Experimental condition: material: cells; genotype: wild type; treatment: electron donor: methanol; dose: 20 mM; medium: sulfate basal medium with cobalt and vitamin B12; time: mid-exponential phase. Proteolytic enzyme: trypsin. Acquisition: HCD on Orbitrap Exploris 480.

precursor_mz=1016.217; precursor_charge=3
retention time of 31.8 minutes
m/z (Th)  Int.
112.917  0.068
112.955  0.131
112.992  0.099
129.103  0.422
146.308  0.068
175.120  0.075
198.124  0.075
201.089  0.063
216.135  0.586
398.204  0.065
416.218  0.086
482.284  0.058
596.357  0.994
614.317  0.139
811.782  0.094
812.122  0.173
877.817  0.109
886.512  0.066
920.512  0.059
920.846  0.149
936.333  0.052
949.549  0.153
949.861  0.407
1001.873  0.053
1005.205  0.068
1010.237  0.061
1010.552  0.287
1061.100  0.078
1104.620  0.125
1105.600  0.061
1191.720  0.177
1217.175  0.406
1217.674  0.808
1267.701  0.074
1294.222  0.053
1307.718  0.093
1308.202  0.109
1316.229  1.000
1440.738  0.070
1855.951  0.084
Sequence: AESKPTPQSTFTGPIVVDPITRIEGHLR (90%)
Mods: none
Formula: C135H220N38O42
Monoisotopic mass: 3045.6247 Da
Explained intensity: 71%
Cleavages seen: 11 of 27
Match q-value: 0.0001
From protein: Periplasmic [NiFe] hydrogenase large subunit (C3Y92_13770, A0A4V0YR16)
Precursor neutral mass: 3045.629 Da
Residues whose order the peaks leave open: A1-E2, P7-Q8, T10-T12, G13-D18, P19-E24, G25-L27
Peak annotations:
| m/z | ion |
|---|---|
| 175.120 | y1 |
| 198.124 | internal SK-H2O |
| 201.089 | b2 |
| 216.135 | internal SK |
| 398.204 | b4-H2O |
| 416.218 | b4 |
| 482.284 | y4 |
| 596.357 | y10++ |
| 614.317 | b6 |
| 886.512 | y16++ |
| 920.512 | y25+++ |
| 920.846 | y25+++ M+1 |
| 1010.552 | parent-NH3+++ |
| 1061.100 | y19++ |
| 1104.620 | y20++ |
| 1191.720 | y10 |
| 1217.175 | y22++ |
| 1217.674 | y22++ M+1 |
| 1267.701 | y23++ |
| 1307.718 | y24-NH3++ |
| 1316.229 | y24++ |
| 1855.951 | b18 |